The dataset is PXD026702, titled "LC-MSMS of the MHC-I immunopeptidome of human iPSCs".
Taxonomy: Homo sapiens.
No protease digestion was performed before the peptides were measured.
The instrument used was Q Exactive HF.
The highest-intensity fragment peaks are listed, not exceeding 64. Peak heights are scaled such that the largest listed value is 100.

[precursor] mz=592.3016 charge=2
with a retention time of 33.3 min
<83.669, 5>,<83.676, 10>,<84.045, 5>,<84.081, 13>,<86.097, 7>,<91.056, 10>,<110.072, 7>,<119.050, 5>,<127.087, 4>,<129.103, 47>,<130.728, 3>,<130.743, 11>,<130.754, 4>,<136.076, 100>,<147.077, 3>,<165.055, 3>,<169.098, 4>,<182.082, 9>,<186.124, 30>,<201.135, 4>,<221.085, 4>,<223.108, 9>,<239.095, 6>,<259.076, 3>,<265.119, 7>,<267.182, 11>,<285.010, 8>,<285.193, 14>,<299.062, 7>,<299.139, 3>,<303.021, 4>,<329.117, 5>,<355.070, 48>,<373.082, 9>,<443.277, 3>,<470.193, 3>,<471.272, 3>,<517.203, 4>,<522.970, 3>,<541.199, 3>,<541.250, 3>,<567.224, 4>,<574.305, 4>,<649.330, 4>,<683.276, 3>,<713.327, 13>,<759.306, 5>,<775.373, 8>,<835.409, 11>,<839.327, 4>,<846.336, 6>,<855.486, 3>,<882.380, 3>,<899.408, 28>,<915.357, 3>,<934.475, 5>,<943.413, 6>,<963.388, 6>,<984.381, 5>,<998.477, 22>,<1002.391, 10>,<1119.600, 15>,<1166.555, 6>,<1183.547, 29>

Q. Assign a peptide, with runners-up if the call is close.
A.
  GKVWKQQM(ox)Y 0.99

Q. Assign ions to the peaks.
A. imm(Y) at 136.076; b2 at 186.124; y6 at 899.408; y7 at 998.477; b3 at 285.193; imm(K-17) at 84.081; y5 at 713.327; b3-18 at 267.182; y6-64 at 835.409; y1 at 182.082; y2-64 at 265.119; imm(Q-17) at 84.045; y7-64 at 934.475; y2 at 329.117; b2-17 at 169.098; y5-64 at 649.330; y4-18 at 567.224; b4 at 471.272; y6-17 at 882.380; b7 at 855.486; a4 at 443.277

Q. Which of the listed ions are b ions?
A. b2, b3, b4 and b7.

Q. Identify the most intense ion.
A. What appears at m/z 136.076 is imm(Y), namely the immonium ion of tyrosine.

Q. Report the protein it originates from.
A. RNA-binding motif, single-stranded-interacting protein 1 (RBMS1, P29558), residues 2 to 10.

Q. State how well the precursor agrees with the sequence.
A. From the calculated m/z, 592.3001, an error of +2.6 ppm follows.